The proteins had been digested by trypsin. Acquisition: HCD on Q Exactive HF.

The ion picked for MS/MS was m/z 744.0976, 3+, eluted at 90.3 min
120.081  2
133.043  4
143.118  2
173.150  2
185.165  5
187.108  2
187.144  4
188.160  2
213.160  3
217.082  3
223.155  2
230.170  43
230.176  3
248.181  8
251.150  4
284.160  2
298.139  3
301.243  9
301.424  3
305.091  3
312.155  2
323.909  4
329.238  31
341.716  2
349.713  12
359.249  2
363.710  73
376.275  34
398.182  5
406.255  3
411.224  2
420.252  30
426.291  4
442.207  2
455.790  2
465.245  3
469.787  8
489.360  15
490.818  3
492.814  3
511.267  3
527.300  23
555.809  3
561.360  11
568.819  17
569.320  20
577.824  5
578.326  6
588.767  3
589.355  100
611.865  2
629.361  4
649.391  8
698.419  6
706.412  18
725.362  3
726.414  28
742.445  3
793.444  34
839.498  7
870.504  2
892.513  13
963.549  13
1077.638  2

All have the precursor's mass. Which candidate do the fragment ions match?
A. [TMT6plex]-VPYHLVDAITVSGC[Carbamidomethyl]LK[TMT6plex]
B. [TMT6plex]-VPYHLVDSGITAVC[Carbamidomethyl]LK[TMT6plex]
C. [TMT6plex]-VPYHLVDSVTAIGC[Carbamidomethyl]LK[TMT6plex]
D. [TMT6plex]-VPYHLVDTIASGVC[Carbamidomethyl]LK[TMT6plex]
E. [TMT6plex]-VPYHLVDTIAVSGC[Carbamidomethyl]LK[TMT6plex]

E, [TMT6plex]-VPYHLVDTIAVSGC[Carbamidomethyl]LK[TMT6plex]. Per candidate, the matched b and y ions number 15 for A, 12 for B, 13 for C, 15 for D and 17 for E.

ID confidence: 0.99
Annotated peaks: 376.275 y1, 489.360 y2, 649.391 y3, 706.412 y4, 793.444 y5, 892.513 y6, 963.549 y7, 329.238 b1, 426.291 b2, 589.355 b3, 726.414 b4, 363.710 b4++, 839.498 b5, 420.252 b5++, 469.787 b6++, 527.300 b7++, 577.824 b8++, 359.249 y1-NH3, 568.819 b8-H2O++, 301.243 a1, 561.360 a3, 698.419 a4, 185.165 internal-LV-CO, 187.108 internal-VS, 213.160 internal-LV, 217.082 internal-DT, 223.155 internal-HL-CO, 251.150 internal-HL, 305.091 internal-SGC[Carbamidomethyl], 398.182 internal-PYH, 465.245 internal-HLVD, 511.267 internal-PYHL, 725.362 internal-PYHLVD, 133.043 Imm-C(cam), 230.170 cleaved tag, 569.320 b8-H2O++ isotope, 578.326 b8++ isotope